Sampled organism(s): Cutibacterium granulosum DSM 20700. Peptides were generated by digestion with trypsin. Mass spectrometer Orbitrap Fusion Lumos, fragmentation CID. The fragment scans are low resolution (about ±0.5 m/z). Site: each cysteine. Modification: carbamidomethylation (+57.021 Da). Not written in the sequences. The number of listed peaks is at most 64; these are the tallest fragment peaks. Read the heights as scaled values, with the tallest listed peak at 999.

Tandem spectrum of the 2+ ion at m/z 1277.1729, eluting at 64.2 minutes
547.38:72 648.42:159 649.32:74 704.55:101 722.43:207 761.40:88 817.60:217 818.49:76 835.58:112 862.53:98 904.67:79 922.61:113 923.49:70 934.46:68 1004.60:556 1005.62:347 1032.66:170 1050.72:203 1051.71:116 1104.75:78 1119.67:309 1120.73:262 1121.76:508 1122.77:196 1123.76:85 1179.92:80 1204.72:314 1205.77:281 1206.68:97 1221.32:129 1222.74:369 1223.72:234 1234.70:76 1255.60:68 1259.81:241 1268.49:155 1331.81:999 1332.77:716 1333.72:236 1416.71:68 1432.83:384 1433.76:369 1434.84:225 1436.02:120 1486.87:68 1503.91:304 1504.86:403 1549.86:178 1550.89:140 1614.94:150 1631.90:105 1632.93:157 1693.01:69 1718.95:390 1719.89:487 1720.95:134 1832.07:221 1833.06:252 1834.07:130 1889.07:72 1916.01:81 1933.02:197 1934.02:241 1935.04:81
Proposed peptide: TVLVAHTLSQATPDDAATLTAMLGR [0.99]
PTMs: none
Formula: C109H185N31O37S
Theoretical neutral mass: 2552.3268 Da
Error: +1.7 ppm
Backbone bonds with an ion: 14 of 24
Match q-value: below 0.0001
Protein: Bifunctional short chain isoprenyl diphosphate synthase (H641_06438, U1FAX8)
Location: 279-303
Organism: Cutibacterium granulosum
Ion assignments: {"1331.81": "y(13)", "1332.77": "y(13) isotope", "1004.60": "y(10)", "1121.76": "b(11)", "1719.89": "y(17) isotope", "1718.95": "y(17)", "1432.83": "y(14)", "1222.74": "b(12)", "1433.76": "y(14) isotope", "1005.62": "y(10) isotope", "1204.72": "b(12)-H2O", "1119.67": "y(11)", "1503.91": "y(15)", "1120.73": "y(11) isotope", "1833.06": "y(18) isotope", "1934.02": "y(19) isotope", "1223.72": "b(12) isotope", "1832.07": "y(18)", "817.60": "b(8)-H2O", "722.43": "b(7)", "1050.72": "b(10)", "1933.02": "y(19)", "1122.77": "b(11) isotope", "1549.86": "b(15)", "1032.66": "b(10)-H2O", "648.42": "y(6)", "1268.49": "precursor-H2O++", "1614.94": "y(16)-NH3", "1550.89": "b(15) isotope", "1051.71": "b(10) isotope", "922.61": "b(9)", "835.58": "b(8)", "1631.90": "y(16)", "704.55": "b(7)-H2O", "862.53": "y(8)", "761.40": "y(7)", "1916.01": "y(19)-NH3", "904.67": "b(9)-H2O", "1104.75": "b(11)-NH3", "1234.70": "y(12)", "818.49": "b(8)-H2O isotope", "649.32": "y(6) isotope", "1889.07": "b(19)-NH3", "547.38": "y(5)", "923.49": "b(9) isotope", "1416.71": "b(14)-H2O", "1486.87": "y(15)-NH3"}